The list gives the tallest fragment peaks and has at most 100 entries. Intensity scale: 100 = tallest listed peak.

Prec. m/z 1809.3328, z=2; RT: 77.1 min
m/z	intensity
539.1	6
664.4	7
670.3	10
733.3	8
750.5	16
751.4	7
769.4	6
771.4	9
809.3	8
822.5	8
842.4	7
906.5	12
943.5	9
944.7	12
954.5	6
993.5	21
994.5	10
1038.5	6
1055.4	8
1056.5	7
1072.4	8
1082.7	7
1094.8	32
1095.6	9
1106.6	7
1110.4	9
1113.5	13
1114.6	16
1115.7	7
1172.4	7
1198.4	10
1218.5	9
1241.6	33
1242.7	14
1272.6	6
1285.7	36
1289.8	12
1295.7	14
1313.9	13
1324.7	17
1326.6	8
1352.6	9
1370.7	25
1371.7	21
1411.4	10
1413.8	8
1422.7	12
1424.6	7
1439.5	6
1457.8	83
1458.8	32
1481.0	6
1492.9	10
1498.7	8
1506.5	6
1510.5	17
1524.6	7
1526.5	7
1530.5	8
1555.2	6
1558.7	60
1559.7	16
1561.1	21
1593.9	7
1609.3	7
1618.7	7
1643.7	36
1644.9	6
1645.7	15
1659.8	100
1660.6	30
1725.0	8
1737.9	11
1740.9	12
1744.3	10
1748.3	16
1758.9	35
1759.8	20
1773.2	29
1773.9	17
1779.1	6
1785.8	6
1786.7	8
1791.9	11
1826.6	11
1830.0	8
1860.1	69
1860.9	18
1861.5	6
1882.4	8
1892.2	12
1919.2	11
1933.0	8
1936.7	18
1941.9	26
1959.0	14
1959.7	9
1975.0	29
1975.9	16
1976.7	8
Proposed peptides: {"IGVIDASDADVGGDGSVDDSLTTSEFTSGVSSSNSIR": "95%"}
PTMs: none
Formula: C147H237N41O65
Precursor error: +0.3 ppm
Measured neutral mass: 3616.651 Da
Residues whose order the peaks leave open: I1-D5, A6-D8, D10-G12, G13-D14, G15-D18, S20-L21, G29-V30, S31-R37
Assigned peaks:
733.3	y7-NH3
750.5	y7
751.4	y7+i
771.4	b8
842.4	b9
906.5	y9
993.5	y10
994.5	y10+i
1038.5	b11-H2O
1094.8	y11
1113.5	b12
1241.6	y12
1242.7	y12+i
1272.6	y26-H2O^2
1285.7	b14
1324.7	b15-H2O
1370.7	y13
1371.7	y13+i
1457.8	y14
1458.8	y14+i
1558.7	y15
1559.7	y15+i
1561.1	y32^2
1609.3	y33-H2O^2
1643.7	b18
1644.9	b18+i
1659.8	y16
1660.6	y16+i
1740.9	b19-H2O
1758.9	b19
1759.8	b19+i
1860.1	y18
1959.0	b21
1975.0	y19
1975.9	y19+i

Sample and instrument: In terms of species, the sample is from Haloferax volcanii. Recorded for this sample: strain: H66; genotype: wild type; material: cells; extract: cytosolic fraction; medium: Hv-Ca medium with uracil; time: exponential phase (OD650 0.6-0.74). The enzyme used for digestion was trypsin. The mass spectrometer used was LTQ Orbitrap Velos, with CID as the fragmentation method. The fragment scans are low resolution (about ±0.5 m/z).